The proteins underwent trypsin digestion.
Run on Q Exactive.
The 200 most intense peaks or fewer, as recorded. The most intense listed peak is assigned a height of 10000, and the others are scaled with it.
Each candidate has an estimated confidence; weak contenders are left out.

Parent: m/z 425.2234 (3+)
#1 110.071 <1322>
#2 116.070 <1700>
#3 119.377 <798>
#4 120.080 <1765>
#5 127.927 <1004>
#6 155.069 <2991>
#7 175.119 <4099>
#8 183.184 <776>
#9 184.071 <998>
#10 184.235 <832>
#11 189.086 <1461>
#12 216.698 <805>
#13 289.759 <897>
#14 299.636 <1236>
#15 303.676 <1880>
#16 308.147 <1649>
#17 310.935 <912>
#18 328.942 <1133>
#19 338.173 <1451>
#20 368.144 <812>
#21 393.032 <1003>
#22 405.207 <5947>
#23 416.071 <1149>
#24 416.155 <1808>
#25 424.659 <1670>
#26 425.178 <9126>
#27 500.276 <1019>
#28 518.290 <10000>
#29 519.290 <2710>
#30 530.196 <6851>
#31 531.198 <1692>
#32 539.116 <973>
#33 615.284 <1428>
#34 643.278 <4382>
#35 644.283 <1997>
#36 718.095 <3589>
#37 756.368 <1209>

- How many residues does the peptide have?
  10 residues.

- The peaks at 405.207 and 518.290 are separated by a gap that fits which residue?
  That is a gap of 113.083, so it matches leucine or isoleucine (L/I) (residue mass 113.084).

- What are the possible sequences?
  DYHNILLTER, 99%

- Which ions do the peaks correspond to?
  [(518.290, "y4"), (530.196, "b4"), (405.207, "y3"), (643.278, "b5"), (175.119, "y1"), (519.290, "y4 iso1"), (644.283, "b5 iso1"), (416.155, "b3"), (531.198, "b4 iso1"), (615.284, "a5"), (110.071, "Imm-H"), (756.368, "b6"), (500.276, "y4-H2O")]

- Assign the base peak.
  What appears at m/z 518.290 is y4, namely the last 4 residues (LTER), charge 1+.